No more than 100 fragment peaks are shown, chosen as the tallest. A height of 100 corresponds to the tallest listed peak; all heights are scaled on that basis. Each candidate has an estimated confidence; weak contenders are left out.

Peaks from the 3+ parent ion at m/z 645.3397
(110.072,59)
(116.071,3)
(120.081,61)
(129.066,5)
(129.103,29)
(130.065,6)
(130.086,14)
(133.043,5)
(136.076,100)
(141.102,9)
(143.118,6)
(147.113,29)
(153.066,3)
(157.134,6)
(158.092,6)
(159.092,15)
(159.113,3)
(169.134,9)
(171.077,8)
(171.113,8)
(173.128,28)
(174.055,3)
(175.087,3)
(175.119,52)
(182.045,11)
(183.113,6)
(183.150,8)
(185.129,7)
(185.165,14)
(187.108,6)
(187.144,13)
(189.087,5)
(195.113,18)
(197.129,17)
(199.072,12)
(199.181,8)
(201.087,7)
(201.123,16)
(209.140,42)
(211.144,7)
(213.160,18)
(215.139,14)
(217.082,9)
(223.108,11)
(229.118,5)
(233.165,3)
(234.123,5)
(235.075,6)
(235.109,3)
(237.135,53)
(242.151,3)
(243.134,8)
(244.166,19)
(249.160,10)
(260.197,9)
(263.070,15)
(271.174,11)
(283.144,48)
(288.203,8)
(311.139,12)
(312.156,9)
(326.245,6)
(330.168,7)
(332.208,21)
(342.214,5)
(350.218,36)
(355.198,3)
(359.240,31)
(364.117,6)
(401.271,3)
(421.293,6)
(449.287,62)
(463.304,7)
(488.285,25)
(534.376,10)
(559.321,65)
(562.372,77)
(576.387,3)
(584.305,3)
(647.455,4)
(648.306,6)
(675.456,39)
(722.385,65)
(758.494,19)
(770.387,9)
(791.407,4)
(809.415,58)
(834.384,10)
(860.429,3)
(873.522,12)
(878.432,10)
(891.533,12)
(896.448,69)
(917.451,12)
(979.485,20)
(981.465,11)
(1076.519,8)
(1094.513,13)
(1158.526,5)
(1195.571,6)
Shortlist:
* HVLVILTDM(ox)SSYAEALR (0.99)
PTMs: oxidation on M9; Elemental formula: C85H140N22O27S; Calculated monoisotopic mass: 1932.9979 Da; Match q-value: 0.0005; Observed mass: 1932.997 Da
Ions assigned:
  110.072 imm(H)
  136.076 imm(Y)
  157.134 internal AL-CO
  158.092 y1-NH3
  175.119 y1
  185.129 internal AL
  185.165 internal VL-CO
  187.144 internal LT-CO
  189.087 internal TD-CO
  197.129 internal LT-H2O
  199.072 internal TD-H2O
  201.087 internal AE
  209.140 a2
  213.160 internal VL
  215.139 internal LT
  217.082 internal TD
  235.075 internal M(ox)S
  235.109 internal YA
  237.135 b2
  263.070 internal DM(ox)
  271.174 y2-NH3
  288.203 y2
  312.156 internal LTD-H2O
  326.245 internal LVI
  330.168 internal LTD
  332.208 b3-H2O
  342.214 y3-NH3
  350.218 b3
  359.240 y3
  364.117 internal TDM(ox)
  421.293 a4
  449.287 b4
  488.285 y4
  534.376 a5
  559.321 y5
  562.372 b5
  675.456 b6
  722.385 y6
  758.494 b7-H2O
  791.407 y7-H2O
  809.415 y7
  873.522 b8-H2O
  878.432 y8-H2O
  891.533 b8
  896.448 y8
  979.485 y9-CH4SO
  1094.513 y10-CH4SO

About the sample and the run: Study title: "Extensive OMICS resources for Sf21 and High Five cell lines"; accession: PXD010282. Species in the dataset: Spodoptera frugiperda and Trichoplusia ni. Sample conditions: strain: Sf21; material: cells; extract: tryptic peptides, high pH reversed-phase prefractionated; method: MaxQuant Andromeda peak list, HCD FTMS. The sample was digested using trypsin. The software merged each recognised isotope cluster into one peak at charge 1.